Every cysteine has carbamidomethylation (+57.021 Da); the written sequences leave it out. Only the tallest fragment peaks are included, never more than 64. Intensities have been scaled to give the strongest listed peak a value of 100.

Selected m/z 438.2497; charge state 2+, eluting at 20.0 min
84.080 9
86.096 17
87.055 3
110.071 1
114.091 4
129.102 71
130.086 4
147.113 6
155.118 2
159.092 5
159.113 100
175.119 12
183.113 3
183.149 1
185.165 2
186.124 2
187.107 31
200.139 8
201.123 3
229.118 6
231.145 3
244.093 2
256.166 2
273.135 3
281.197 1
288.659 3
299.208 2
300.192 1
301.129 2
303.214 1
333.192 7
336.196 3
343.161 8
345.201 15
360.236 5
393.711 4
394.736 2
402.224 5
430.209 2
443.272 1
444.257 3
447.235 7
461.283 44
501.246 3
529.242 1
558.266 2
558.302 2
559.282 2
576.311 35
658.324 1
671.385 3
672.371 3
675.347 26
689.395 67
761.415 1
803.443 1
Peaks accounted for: 175.12 -> y1 +R | 303.21 -> y2 +K | 360.24 -> y3 +G | 461.28 -> y4 +T | 231.15 -> y4++ | 576.31 -> y5 +D | 288.66 -> y5++ | 689.40 -> y6 +L | 345.20 -> y6++ | 394.74 -> y7++ +V | 187.11 -> b2 +SV | 300.19 -> b3 +L | 443.27 -> y4-H2O | 444.26 -> y4-NH3 | 558.30 -> y5-H2O | 559.28 -> y5-NH3 | 671.39 -> y6-H2O | 672.37 -> y6-NH3 | 336.20 -> y6-H2O++ | 159.11 -> a2 | 186.12 -> int. GK | 201.12 -> int. LD-CO | 229.12 -> int. LD | 84.08 -> imm K-NH3 | 86.10 -> imm L/I
Possible sequences:
1) SVLDTGKR - near certain
Monoisotopic mass: 874.4872 Da | Intensity explained: 66% | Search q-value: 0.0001 | Species: Prevotella intermedia | Order not fixed by the main ion series: none
Another precursor seems to contribute: AKVENWK, 2+, precursor 437.74. Ions: 147.11 -> y1 | 200.14 -> b2 | 299.21 -> b3 | 333.19 -> y2 | 447.24 -> y3 | 675.35 -> y5 | 803.44 -> y6

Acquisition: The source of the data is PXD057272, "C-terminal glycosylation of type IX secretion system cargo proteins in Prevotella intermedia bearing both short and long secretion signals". Origin (species): Prevotella intermedia ATCC 25611 = DSM 20706. Anaerobic culture 24 h; membrane, vesicle and culture fluid fractions; partial TFMS deglycosylation; SDS-PAGE into 12 gel segments, in-gel trypsin digestion; nanoLC-MS/MS on Orbitrap Fusion Lumos with FAIMS (-25/-45 V), HCD and targeted CID. The sample: strain: ATCC 25611; medium: brain-heart infusion and tryptic soy broth with hemin, vitamin K and cysteine; time: 24 h growth. The digestion used trypsin. Data acquired on Orbitrap Fusion Lumos.